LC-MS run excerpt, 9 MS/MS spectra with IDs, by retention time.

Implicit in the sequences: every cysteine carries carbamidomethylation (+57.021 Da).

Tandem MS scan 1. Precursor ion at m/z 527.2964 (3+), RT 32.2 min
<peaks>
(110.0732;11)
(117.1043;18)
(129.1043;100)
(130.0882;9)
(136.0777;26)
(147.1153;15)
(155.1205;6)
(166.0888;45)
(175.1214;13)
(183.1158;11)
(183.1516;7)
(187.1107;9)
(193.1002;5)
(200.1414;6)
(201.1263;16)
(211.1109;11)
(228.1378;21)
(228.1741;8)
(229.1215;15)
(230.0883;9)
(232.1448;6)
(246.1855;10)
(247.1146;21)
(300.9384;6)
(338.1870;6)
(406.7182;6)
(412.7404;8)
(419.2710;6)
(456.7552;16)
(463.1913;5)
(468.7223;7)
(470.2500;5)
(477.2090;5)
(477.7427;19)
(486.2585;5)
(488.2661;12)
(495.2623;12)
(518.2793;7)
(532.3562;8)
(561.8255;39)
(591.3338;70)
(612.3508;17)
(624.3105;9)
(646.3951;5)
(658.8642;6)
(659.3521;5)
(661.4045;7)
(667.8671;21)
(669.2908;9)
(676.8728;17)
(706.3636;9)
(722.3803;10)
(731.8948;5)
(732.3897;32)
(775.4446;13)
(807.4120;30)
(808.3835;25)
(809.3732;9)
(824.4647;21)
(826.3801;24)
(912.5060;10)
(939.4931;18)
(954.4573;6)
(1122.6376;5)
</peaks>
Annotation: y1 (175.1214) | y5 (646.3951) | y6 (775.4446) | y7 (912.5060) | y7^2 (456.7552) | y9 (1122.6376) | y9^2 (561.8255) | y10^2 (612.3508) | y11^2 (676.8728) | b2 (228.1378) | y11-H2O^2 (667.8671) | y12-H2O^2 (731.8948) | y12-NH3^2 (732.3897) | b2-NH3 (211.1109) | a2 (200.1414) | H immonium (110.0732)
Assignment: VQETPLHEELTKR
Assignment confidence: 0.99

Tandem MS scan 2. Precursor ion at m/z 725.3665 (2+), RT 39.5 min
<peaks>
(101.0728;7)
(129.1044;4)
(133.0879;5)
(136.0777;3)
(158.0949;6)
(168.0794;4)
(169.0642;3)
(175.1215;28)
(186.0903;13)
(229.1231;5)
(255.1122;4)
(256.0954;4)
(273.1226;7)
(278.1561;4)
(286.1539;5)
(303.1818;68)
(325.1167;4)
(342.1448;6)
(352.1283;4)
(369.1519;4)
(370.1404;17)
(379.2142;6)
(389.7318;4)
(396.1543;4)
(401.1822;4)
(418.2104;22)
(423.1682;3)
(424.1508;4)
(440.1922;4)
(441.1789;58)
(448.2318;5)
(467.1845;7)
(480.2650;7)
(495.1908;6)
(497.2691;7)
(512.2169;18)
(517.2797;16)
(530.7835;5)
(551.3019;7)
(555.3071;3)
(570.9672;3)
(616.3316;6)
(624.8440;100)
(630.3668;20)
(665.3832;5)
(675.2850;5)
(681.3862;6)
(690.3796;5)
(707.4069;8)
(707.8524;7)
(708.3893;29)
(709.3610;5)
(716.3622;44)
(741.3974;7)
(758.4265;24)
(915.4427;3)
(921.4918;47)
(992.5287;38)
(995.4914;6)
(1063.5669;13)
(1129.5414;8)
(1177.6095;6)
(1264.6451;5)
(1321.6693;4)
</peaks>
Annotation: y1 (175.1215) | y2 (303.1818) | y3 (418.2104) | y4 (517.2797) | y5 (630.3668) | y6 (758.4265) | y7 (921.4918) | y8 (992.5287) | y9 (1063.5669) | y10 (1177.6095) | y11 (1264.6451) | y12 (1321.6693) | b2 (186.0903) | b3 (273.1226) | y2-NH3 (286.1539) | y3-NH3 (401.1822) | y6-NH3 (741.3974) | b2-H2O (168.0794) | b2-NH3 (169.0642) | b3-H2O (255.1122) | b3-NH3 (256.0954) | b4-NH3 (370.1404) | b5-H2O (440.1922) | b5-NH3 (441.1789) | b6-NH3 (512.2169) | b7-NH3 (675.2850) | b9-H2O (915.4427) | b11-H2O (1129.5414) | a1 (101.0728) | a2 (158.0949) | prec-H2O^2 (716.3622) | Y immonium (136.0777)
Assignment: QGSNAAYQLVDQR
Assignment confidence: 0.99

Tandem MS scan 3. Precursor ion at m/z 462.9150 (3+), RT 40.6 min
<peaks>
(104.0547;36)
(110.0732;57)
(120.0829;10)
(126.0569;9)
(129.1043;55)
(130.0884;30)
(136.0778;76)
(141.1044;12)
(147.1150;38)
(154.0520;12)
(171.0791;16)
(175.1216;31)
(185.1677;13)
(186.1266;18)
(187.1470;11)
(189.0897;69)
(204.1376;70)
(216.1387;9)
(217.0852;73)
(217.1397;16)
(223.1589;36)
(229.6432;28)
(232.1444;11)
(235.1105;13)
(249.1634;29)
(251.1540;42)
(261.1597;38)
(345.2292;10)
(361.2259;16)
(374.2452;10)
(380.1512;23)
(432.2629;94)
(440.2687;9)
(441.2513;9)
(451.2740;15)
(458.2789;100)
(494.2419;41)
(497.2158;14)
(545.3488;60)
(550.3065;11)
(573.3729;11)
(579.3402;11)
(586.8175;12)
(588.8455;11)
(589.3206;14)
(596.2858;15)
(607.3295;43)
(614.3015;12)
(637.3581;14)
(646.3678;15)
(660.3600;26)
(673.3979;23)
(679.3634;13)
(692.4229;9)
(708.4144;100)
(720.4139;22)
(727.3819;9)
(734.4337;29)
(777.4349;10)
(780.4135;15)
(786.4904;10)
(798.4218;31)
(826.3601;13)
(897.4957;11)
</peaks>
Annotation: y1 (175.1216) | y3 (361.2259) | y4 (458.2789) | y4^2 (229.6432) | y5 (589.3206) | y6 (660.3600) | b5 (614.3015) | b6 (727.3819) | b7 (798.4218) | y4-H2O (440.2687) | y4-NH3 (441.2513) | b4-H2O (497.2158) | b5-H2O (596.2858) | b7-H2O (780.4135) | M immonium (104.0547)
Assignment: ENDRVIAMPSVR
Assignment confidence: 0.99
Further peaks fit a co-eluting peptide: SEYISLGR (2+, m/z 462.75): b2 (217.0852) | y2 (232.1444) | y3 (345.2292) | b3 (380.1512) | y4 (432.2629) | y5 (545.3488) | y6 (708.4144)

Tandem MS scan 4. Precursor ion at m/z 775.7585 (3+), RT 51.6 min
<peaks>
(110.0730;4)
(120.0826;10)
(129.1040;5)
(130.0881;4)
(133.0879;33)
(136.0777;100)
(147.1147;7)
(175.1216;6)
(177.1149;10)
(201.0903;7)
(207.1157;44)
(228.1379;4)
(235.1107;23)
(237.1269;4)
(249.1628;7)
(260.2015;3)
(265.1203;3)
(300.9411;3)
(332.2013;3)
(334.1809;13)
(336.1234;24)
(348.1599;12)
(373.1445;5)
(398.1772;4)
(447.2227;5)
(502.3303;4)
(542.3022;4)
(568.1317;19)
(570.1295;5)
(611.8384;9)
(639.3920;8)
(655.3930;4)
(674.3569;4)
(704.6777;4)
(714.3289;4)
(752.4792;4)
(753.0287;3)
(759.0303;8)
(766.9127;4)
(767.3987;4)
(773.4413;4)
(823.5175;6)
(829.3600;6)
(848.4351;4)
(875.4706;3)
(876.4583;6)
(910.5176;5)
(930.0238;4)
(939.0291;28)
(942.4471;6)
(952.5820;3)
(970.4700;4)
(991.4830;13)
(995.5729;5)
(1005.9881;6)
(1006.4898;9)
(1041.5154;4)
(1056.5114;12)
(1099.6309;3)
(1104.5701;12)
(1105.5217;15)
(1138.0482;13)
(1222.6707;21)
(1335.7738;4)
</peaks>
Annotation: y1 (175.1216) | y7 (875.4706) | y10 (1222.6707) | y10^2 (611.8384) | y16^2 (910.5176) | y17^2 (939.0291) | y18^2 (995.5729) | b3 (336.1234) | y13-NH3^2 (773.4413) | y17-H2O^2 (930.0238) | int. LGG (228.1379) | H immonium (110.0730) | Y immonium (136.0777)
Assignment: GDYLGGTVQVIPHITNEIKDR
Assignment confidence: 0.90
Further peaks fit a co-eluting peptide: LGYIYLDTGAM[Oxidation]YR (2+, m/z 776.39): b3 (334.1809) | y6 (714.3289) | y7 (829.3600) | y8 (942.4471)

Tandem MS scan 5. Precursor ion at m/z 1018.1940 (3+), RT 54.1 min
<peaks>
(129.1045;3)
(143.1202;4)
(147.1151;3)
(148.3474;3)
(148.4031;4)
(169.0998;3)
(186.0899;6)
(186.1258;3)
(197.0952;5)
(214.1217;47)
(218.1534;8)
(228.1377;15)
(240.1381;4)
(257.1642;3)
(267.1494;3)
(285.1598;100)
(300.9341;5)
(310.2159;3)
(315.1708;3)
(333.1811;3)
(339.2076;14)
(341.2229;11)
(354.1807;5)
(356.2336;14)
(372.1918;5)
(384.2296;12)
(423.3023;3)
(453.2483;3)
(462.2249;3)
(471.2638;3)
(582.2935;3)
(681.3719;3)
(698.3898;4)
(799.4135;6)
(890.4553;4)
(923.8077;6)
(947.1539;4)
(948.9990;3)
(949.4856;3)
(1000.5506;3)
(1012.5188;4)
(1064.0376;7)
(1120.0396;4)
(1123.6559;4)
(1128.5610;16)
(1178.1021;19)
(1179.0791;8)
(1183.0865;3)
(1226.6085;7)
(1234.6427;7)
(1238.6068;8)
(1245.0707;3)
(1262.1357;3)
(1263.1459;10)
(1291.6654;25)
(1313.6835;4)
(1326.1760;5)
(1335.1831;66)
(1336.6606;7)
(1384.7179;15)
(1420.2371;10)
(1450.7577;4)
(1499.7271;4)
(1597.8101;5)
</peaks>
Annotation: y1 (147.1151) | y2 (218.1534) | y3 (333.1811) | y4 (462.2249) | y11 (1313.6835) | y13 (1597.8101) | y13^2 (799.4135) | y16^2 (948.9990) | y18^2 (1064.0376) | y19^2 (1128.5610) | y20^2 (1178.1021) | y21^2 (1234.6427) | y22^2 (1263.1459) | y23^2 (1291.6654) | y24^2 (1335.1831) | y25^2 (1384.7179) | y26^2 (1420.2371) | y26^3 (947.1539) | b2 (214.1217) | b3 (285.1598) | b4 (384.2296) | b5 (471.2638) | b8 (698.3898) | b22^2 (1183.0865) | y1-H2O (129.1045) | y3-H2O (315.1708) | y19-NH3^2 (1120.0396) | y24-H2O^2 (1326.1760) | b2-NH3 (197.0952) | b3-H2O (267.1494) | b5-H2O (453.2483) | b8-NH3 (681.3719) | a2 (186.1258) | a3 (257.1642) | a4 (356.2336) | prec-NH3^3 (1012.5188) | int. NA (186.0899) | int. GGL (228.1377) | int. NAVS (372.1918)
Assignment: VNAVSGGLVETEALDHFPNREELLEDAK
Assignment confidence: 0.99

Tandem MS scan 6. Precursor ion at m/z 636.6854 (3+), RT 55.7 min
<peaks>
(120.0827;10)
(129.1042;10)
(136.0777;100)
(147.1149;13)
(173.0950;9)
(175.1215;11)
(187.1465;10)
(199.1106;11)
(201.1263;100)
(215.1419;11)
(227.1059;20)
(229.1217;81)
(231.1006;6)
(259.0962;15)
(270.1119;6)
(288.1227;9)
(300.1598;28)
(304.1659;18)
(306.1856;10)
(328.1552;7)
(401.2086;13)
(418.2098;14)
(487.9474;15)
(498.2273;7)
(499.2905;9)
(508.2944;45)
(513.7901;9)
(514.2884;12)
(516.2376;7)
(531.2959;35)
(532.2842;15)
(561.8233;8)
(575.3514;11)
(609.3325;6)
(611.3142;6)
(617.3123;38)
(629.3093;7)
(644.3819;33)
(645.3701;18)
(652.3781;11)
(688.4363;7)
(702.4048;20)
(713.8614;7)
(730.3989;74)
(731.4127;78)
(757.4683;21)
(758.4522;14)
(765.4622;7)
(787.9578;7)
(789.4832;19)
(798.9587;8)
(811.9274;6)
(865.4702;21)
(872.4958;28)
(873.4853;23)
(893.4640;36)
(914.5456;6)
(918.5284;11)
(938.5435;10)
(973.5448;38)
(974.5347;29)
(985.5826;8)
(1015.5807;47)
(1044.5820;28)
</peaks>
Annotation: y1 (147.1149) | y5 (575.3514) | y6 (688.4363) | y7 (789.4832) | y8 (918.5284) | y9 (1015.5807) | y9^2 (508.2944) | b5 (617.3123) | b6 (730.3989) | b7 (893.4640) | y1-H2O (129.1042) | y9-H2O^2 (499.2905) | a6 (702.4048) | a7 (865.4702) | int. PET (328.1552) | F immonium (120.0827) | Y immonium (136.0777)
Assignment: RESPFLYPETLSVLEK
Assignment confidence: 0.99
Further peaks fit a co-eluting peptide: DLATDLIINER (2+, m/z 636.85): y1 (175.1215) | b2 (229.1217) | b3 (300.1598) | y2 (304.1659) | b4 (401.2086) | y3 (418.2098) | b5 (516.2376) | y4 (531.2959) | y5 (644.3819) | y6 (757.4683) | y7 (872.4958) | y8 (973.5448) | y9 (1044.5820)

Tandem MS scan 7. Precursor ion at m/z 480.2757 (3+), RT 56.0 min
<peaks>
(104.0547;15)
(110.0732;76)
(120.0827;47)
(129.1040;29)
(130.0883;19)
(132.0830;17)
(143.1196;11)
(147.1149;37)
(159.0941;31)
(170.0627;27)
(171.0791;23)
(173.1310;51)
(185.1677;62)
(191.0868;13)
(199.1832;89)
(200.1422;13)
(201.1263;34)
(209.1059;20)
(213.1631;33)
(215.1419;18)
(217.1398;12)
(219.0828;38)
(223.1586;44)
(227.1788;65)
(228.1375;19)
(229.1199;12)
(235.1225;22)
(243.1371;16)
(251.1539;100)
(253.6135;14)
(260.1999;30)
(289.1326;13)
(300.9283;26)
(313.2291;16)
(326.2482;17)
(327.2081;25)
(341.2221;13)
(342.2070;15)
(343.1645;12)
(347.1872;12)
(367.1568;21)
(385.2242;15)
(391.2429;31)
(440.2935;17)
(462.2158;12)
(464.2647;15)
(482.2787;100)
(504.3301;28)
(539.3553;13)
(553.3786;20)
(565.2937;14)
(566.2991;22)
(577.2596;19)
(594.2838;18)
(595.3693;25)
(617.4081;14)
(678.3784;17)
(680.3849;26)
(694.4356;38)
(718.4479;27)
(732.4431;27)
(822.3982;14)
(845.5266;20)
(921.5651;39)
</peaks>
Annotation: y1 (147.1149) | y2 (260.1999) | y3 (391.2429) | y4 (504.3301) | y5 (617.4081) | y6 (732.4431) | y7 (845.5266) | b5 (594.2838) | b7 (822.3982) | y1-H2O (129.1040) | y1-NH3 (130.0883) | b4-NH3^2 (253.6135) | b5-NH3 (577.2596) | b5-NH3^2 (289.1326) | int. LDL (342.2070) | M immonium (104.0547) | H immonium (110.0732) | W immonium (159.0941)
Assignment: WAHQALDLIMLK
Assignment confidence: 0.99

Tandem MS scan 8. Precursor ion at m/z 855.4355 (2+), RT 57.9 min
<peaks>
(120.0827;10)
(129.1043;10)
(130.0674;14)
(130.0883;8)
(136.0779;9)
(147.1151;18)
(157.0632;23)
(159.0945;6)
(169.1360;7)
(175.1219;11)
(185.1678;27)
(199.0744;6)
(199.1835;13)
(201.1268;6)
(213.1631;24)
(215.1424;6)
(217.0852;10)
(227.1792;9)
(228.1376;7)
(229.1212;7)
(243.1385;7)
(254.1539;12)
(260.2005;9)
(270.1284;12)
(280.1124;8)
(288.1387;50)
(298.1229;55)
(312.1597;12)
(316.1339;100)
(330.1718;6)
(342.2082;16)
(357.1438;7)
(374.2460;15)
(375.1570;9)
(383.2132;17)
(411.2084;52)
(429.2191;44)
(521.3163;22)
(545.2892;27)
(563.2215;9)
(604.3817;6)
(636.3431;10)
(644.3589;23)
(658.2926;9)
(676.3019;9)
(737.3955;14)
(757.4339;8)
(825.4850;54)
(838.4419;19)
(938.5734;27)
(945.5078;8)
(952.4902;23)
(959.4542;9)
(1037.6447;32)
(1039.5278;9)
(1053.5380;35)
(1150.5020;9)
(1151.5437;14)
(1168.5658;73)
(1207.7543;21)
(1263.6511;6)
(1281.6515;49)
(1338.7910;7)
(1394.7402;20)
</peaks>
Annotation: y1 (147.1151) | y2 (260.2005) | y3 (374.2460) | y4 (521.3163) | y5 (636.3431) | y6 (737.3955) | y7 (838.4419) | y8 (952.4902) | y9 (1053.5380) | y10 (1168.5658) | y11 (1281.6515) | y12 (1394.7402) | b2 (316.1339) | b3 (429.2191) | y1-H2O (129.1043) | y1-NH3 (130.0883) | y10-NH3 (1151.5437) | y11-H2O (1263.6511) | b2-H2O (298.1229) | b3-H2O (411.2084) | a2 (288.1387) | int. DT-H2O (199.0744) | int. LL-CO (199.1835) | int. LD-CO (201.1268) | int. DT (217.0852) | int. LL (227.1792) | int. NI (228.1376) | int. LD (229.1212) | int. LDT-H2O (312.1597) | int. LDT (330.1718) | int. LLD (342.2082) | F immonium (120.0827) | W immonium (159.0945)
Assignment: EWLLDTNTTDFNIK
Assignment confidence: 0.99

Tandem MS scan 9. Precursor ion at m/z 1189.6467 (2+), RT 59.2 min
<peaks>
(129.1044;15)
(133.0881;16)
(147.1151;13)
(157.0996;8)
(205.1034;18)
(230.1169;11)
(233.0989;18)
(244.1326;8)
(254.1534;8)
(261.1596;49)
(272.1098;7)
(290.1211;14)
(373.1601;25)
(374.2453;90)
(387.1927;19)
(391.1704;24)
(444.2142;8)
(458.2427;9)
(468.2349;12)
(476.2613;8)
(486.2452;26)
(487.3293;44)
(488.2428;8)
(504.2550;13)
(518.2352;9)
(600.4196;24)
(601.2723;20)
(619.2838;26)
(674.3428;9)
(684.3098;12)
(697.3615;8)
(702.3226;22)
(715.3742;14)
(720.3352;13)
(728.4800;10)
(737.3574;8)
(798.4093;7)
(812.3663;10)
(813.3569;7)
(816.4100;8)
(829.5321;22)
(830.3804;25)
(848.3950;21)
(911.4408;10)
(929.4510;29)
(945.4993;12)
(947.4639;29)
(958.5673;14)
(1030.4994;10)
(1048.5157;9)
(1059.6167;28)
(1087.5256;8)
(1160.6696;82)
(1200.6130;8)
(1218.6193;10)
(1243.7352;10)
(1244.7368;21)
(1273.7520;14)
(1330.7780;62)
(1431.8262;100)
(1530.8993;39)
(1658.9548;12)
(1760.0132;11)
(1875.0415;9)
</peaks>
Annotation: y1 (147.1151) | y2 (261.1596) | y3 (374.2453) | y4 (487.3293) | y5 (600.4196) | y6 (728.4800) | y7 (829.5321) | y8 (958.5673) | y9 (1059.6167) | y10 (1160.6696) | y11 (1273.7520) | y12 (1330.7780) | y13 (1431.8262) | y14 (1530.8993) | y15 (1658.9548) | y16 (1760.0132) | y17 (1875.0415) | b2 (233.0989) | b3 (290.1211) | b4 (391.1704) | b5 (504.2550) | b6 (619.2838) | b7 (720.3352) | b8 (848.3950) | b9 (947.4639) | b10 (1048.5157) | b12 (1218.6193) | y1-H2O (129.1044) | y2-NH3 (244.1326) | b3-H2O (272.1098) | b4-H2O (373.1601) | b5-H2O (486.2452) | b6-H2O (601.2723) | b7-H2O (702.3226) | b8-H2O (830.3804) | b9-H2O (929.4510) | b10-H2O (1030.4994) | b11-H2O (1087.5256) | b12-H2O (1200.6130) | a2 (205.1034) | a5 (476.2613) | int. TQ (230.1169) | int. GTLD (387.1927) | int. DTQV (444.2142)
Assignment: TMGTLDTQVTGITTETQLILNK
Assignment confidence: 0.99

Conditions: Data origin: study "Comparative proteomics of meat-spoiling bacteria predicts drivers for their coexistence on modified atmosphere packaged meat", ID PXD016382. enzyme=trypsin. The mass spectrometer used was Q Exactive HF-X, with HCD as the fragmentation method.